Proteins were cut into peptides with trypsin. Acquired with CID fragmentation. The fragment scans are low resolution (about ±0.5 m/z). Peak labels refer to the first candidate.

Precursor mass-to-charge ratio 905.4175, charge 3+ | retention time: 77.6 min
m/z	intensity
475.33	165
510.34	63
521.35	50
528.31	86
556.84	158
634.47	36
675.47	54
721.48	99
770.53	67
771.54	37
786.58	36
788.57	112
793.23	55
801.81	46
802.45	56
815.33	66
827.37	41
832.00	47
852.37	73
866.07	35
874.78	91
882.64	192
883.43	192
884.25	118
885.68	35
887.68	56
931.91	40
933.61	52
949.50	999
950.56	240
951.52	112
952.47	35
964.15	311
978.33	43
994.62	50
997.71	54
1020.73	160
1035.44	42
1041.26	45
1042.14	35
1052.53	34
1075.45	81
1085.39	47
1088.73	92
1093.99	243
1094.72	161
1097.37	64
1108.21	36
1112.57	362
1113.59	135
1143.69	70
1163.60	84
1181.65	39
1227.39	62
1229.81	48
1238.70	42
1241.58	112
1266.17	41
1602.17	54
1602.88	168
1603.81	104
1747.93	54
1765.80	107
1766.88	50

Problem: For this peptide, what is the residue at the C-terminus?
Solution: Lysine, K.

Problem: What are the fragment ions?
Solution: 475.33: y9^2, 510.34: b6-H2O, 521.35: y5, 528.31: b6, 556.84: y10^2, 634.47: y6, 675.47: b7, 721.48: y7, 770.53: b8-H2O, 788.57: b8, 832.00: y14^2, 852.37: y8, 882.64: y15^2, 931.91: b16^2, 933.61: b9-H2O, 949.50: y9, 950.56: y9 iso1, 964.15: y16^2, 997.71: b17^2, 1020.73: y17^2, 1052.53: b10, 1088.73: b19-H2O^2, 1093.99: y18^2, 1112.57: y10, 1113.59: y10 iso1, 1143.69: y19^2, 1181.65: b11, 1229.81: y21^2, 1241.58: y11, 1602.88: b14, 1603.81: b14 iso1, 1747.93: b15-H2O, 1765.80: b15, 1766.88: b15 iso1

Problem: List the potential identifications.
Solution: {"GQAATVFLYTEEYEYPMSLMGADK": "99%"}

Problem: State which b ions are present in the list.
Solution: b6, b7, b8, b10, b11, b14, b15, b16 and b17.